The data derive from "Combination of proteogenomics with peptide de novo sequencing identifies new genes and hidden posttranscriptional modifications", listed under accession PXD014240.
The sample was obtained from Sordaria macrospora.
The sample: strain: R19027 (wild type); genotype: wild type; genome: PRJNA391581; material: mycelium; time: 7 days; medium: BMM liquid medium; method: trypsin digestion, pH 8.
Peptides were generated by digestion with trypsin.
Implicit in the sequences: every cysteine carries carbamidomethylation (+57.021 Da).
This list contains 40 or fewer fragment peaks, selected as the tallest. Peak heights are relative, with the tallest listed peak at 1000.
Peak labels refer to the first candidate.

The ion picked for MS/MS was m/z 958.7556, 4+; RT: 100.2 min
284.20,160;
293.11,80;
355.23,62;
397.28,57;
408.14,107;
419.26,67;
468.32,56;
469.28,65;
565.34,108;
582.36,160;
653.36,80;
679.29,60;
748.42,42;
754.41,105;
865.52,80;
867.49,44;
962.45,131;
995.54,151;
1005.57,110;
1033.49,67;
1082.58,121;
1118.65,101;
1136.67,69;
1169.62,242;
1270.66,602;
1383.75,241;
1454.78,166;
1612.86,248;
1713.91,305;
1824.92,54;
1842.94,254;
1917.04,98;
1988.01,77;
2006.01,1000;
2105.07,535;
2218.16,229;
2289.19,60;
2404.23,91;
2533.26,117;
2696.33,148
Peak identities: 284.20 = b(3), 293.11 = internal YE, 397.28 = b(4), 408.14 = internal YED, 419.26 = y(4), 468.32 = b(5), 565.34 = b(6)-NH3, 582.36 = b(6), 653.36 = y(6), 754.41 = y(7), 865.52 = b(9), 867.49 = y(8), 995.54 = y(10), 1005.57 = b(11)-H2O, 1082.58 = y(11), 1118.65 = b(12)-H2O, 1136.67 = b(12), 1169.62 = y(12), 1270.66 = y(13), 1383.75 = y(14), 1454.78 = y(15), 1612.86 = y(17), 1713.91 = y(18), 1824.92 = y(19)-H2O, 1842.94 = y(19), 1988.01 = y(20)-H2O, 2006.01 = y(20), 2105.07 = y(21), 2218.16 = y(22), 2289.19 = y(23), 2404.23 = y(24), 2533.26 = y(25), 2696.33 = y(26)
Peptide: VAIIANPSVASLYEDALVYETGTAITSSGALTAYSGKK (very high)
PTMs: none
Backbone bonds with an ion: 25 of 37
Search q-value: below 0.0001
From protein: Phosphoenolpyruvate carboxykinase (ATP) (SMACR_00695, A0A8S8ZZC0)
Residues: 68-105
Species: Sordaria macrospora
Observed mass: 3830.993 Da
Order not fixed by the main ion series: V1-I3, P7-V9, A10-L12, G22-T23, G29-A30, A33-Y34, S35-K38